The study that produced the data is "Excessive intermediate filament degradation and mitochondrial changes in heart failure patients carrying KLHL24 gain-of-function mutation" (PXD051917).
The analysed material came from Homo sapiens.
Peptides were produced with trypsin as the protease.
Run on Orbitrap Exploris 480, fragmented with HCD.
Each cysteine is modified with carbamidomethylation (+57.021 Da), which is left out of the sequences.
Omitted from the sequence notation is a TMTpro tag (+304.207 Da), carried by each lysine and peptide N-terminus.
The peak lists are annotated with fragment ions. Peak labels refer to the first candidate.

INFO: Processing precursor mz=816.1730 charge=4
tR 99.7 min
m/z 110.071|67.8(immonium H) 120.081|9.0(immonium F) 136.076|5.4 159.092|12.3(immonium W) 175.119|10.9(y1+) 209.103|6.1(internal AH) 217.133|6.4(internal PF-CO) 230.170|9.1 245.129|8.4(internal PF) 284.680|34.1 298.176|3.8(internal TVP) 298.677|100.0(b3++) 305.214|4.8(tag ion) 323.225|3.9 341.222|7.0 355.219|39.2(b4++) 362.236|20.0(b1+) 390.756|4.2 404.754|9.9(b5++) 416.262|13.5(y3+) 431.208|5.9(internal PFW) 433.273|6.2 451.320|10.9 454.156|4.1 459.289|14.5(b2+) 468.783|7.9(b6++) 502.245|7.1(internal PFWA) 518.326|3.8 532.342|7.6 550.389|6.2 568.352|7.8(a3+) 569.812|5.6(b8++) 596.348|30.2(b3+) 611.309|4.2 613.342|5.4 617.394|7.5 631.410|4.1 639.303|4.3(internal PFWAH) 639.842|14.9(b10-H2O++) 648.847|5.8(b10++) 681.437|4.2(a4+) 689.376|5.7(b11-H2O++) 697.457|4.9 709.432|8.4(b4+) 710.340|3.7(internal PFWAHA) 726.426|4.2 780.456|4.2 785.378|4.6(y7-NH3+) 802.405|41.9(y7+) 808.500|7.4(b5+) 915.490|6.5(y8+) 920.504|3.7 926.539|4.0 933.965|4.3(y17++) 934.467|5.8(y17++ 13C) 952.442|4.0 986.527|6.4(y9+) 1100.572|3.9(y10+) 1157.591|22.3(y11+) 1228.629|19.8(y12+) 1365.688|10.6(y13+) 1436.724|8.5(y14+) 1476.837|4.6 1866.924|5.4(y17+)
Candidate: GPHLVQSDGTVPFWAHAGNAIPSSDQIR
ID confidence: 99%
PTMs: only the fixed ones; Elemental formula: C139[13C]7H222N40[15N]2O43; Calculated mass: 3260.6651 Da; Share of listed intensity explained: 79%; Observed mass: 3260.663 Da